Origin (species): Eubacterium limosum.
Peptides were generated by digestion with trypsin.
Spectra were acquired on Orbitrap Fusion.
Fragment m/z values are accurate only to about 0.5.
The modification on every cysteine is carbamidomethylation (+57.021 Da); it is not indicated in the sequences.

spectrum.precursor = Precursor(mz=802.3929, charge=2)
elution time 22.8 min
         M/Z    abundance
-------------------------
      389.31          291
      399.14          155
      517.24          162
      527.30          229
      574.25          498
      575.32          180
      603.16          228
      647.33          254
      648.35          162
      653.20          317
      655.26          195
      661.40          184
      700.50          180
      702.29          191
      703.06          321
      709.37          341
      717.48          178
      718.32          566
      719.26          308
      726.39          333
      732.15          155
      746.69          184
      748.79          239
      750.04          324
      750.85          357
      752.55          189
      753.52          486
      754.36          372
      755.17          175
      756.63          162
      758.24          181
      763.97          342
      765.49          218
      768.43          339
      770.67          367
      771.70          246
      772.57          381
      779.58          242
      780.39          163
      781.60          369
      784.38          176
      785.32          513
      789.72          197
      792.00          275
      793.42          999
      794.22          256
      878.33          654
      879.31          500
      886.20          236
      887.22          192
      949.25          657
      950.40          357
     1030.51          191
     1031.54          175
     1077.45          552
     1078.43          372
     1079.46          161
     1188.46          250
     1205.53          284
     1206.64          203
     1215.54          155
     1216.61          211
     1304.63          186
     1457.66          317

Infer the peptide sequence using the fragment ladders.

The precursor at m/z 802.3929 with charge 2+ has a neutral mass of 1602.771 Da.

Reading from the C-terminal end, the y series starts at water plus a proton (19.018):
y 389.31: +370.29 = residues not identified by this step
y 517.24: +127.93 = K/Q
y 574.25: +57.01 = G
y 661.40: +87.15 = S
y 718.32: +56.92 = G
y 878.33: +160.01 = C(+57.02)
y 949.25: +70.92 = A
y 1077.45: +128.20 = K/Q
y 1205.53: +128.08 = K/Q
y 1304.63: +99.10 = V
From the final y ion to the full peptide (MH+): 299.15 = a mass that would fit L/I + W

b ladder (N-terminus first), start = proton (1.007):
b 399.14: +398.13 = residues not identified by this step
b 527.30: +128.16 = K/Q
b 655.26: +127.96 = K/Q
b 726.39: +71.13 = A
b 1030.51: +304.12 = residues not identified by this step
b 1215.54: +185.03 = a mass that would fit A + N, or G + K/Q
b 1457.66: +242.12 = a mass that would fit E + L/I, or K/Q + N
Delta mass, final b ion to full peptide (MH+ minus water): 128.11 = K/Q

The steps fix <299.15>V(K/Q)(K/Q)ACGSG(K/Q)<242.12>(K/Q), where a mass stands for residues that they leave open.

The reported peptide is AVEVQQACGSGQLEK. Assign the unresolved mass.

The gap of 299.15 is AVE, calculated 299.148.
The gap of 242.12 is LE, calculated 242.127.
Whole peptide: calculated 1602.767 Da, measured 1602.771.

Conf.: 0.99
Peaks accounted for:
- 389.31: y3
- 517.24: y4
- 574.25: y5
- 661.40: y6
- 718.32: y7
- 878.33: y8
- 949.25: y9
- 1077.45: y10
- 1205.53: y11
- 603.16: y11++
- 1304.63: y12
- 717.48: y13++
- 399.14: b4
- 527.30: b5
- 655.26: b6
- 726.39: b7
- 1030.51: b10
- 1215.54: b12
- 1457.66: b14
- 1188.46: y11-NH3
- 793.42: parent-H2O++
- 575.32: y5 isotope
- 719.26: y7 isotope
- 950.40: y9 isotope
- 1078.43: y10 isotope
- 1206.64: y11 isotope